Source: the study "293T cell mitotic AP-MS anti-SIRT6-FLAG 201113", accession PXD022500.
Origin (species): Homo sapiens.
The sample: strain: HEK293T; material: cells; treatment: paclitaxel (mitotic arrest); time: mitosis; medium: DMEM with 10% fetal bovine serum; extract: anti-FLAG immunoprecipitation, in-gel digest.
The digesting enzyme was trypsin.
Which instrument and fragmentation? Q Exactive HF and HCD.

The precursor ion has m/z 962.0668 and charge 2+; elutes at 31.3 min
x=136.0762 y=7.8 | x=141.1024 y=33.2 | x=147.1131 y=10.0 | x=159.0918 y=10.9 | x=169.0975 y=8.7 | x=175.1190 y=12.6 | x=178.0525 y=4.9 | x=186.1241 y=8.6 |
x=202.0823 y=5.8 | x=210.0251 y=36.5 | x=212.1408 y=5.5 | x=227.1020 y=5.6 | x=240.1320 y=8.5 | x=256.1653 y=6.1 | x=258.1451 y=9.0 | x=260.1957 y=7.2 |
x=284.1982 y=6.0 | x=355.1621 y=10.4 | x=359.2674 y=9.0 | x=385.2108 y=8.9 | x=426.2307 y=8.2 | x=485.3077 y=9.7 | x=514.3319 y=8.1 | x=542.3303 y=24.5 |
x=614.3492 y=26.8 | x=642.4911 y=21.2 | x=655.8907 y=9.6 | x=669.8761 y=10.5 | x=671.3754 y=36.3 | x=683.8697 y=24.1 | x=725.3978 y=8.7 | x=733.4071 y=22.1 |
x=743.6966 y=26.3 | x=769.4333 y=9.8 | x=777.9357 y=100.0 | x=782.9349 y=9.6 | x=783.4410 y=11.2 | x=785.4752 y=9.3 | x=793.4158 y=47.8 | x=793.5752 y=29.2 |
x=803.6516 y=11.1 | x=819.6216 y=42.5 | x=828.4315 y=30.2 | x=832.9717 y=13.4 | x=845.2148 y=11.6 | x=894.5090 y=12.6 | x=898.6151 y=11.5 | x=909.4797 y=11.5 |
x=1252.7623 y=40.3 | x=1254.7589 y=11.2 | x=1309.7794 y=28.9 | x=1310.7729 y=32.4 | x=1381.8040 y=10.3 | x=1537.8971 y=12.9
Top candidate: K[+57.0215]TVGVEPAADGKGVVVVIK - 70% or [+57.0215]-KTVGVEPAADGKGVVVVIK - 15%
These differ only in where the modification sits.
Annotated peaks, taking the likeliest candidate: 147.1131 (y1), 256.1653 (int. VGV), 258.1451 (int. TVG), 260.1957 (y2), 355.1621 (int. PAAD), 359.2674 (y3), 385.2108 (int. VGVE), 426.2307 (b4-NH3), 514.3319 (a5), 542.3303 (b5), 671.3754 (b6), 683.8697 (b14^2), 733.4071 (b15^2), 782.9349 (b16^2), 783.4410 (b16^2 13C), 898.6151 (y9), 1252.7623 (y13), 1381.8040 (y14), 1537.8971 (y16)